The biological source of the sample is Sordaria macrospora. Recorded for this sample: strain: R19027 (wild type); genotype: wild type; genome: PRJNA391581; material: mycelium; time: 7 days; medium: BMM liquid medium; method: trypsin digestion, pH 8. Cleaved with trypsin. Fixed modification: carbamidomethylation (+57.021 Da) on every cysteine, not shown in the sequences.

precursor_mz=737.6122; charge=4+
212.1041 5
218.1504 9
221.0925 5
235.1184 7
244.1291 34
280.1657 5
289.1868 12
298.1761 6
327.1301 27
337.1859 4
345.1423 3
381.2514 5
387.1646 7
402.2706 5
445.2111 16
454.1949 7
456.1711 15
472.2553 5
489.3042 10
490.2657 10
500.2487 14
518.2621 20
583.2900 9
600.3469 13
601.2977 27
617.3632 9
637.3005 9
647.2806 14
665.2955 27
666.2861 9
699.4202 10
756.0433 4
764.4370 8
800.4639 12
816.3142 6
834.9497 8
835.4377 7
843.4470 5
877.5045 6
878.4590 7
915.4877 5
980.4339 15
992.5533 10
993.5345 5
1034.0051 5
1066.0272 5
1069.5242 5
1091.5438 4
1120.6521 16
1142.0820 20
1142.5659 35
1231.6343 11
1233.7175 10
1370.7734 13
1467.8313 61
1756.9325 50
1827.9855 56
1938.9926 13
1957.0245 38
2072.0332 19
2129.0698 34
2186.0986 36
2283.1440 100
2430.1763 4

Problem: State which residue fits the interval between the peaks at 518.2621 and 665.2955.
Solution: Difference 147.0334, in line with methionine (M) with oxidation (residue mass 147.0354).

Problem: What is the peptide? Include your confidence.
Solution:
1) YGPSLM[+15.9949]PGGDEAAW[+31.9898]PHIKDIFQSIAAK	fairly confident, 90%

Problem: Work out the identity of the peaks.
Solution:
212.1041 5 int(PGG)
218.1504 9 y2
221.0925 5 b2
235.1184 7 int(PH)
244.1291 34 int(KD)
280.1657 5 int(PSL-H2O)
289.1868 12 y3
298.1761 6 int(PSL)
327.1301 27 int(PGGD)
337.1859 4 ?
345.1423 3 ?
381.2514 5 ?
387.1646 7 b4-H2O
402.2706 5 y4
445.2111 16 int(PSLM[+15.9949])
454.1949 7 ?
456.1711 15 int(PGGDE)
472.2553 5 ?
489.3042 10 y5
490.2657 10 a5
500.2487 14 b5-H2O
518.2621 20 b5
583.2900 9 ?
600.3469 13 y6-NH3
601.2977 27 b6-CH4SO
617.3632 9 y6
637.3005 9 a6
647.2806 14 b6-H2O
665.2955 27 b6
666.2861 9 ?
699.4202 10 ?
756.0433 4 ?
764.4370 8 y7
800.4639 12 ?
816.3142 6 ?
834.9497 8 y14-NH3++
835.4377 7 ?
843.4470 5 y14++
877.5045 6 y8
878.4590 7 ?
915.4877 5 ?
980.4339 15 ?
992.5533 10 y9
993.5345 5 ?
1034.0051 5 ?
1066.0272 5 ?
1069.5242 5 ?
1091.5438 4 ?
1120.6521 16 y10
1142.0820 20 y21++
1142.5659 35 ?
1231.6343 11 ?
1233.7175 10 y11
1370.7734 13 y12
1467.8313 61 y13
1756.9325 50 y15
1827.9855 56 y16
1938.9926 13 y17-H2O
1957.0245 38 y17
2072.0332 19 y18
2129.0698 34 y19
2186.0986 36 y20
2283.1440 100 y21
2430.1763 4 y22

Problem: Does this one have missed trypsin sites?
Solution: The enzyme failed to cut after K18, giving a count of 1.

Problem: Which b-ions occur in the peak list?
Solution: b2, b5 and b6.

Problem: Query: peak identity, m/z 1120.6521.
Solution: mz=1120.6521; ion=y10; description=the last 10 residues (KDIFQSIAAK), charge 1+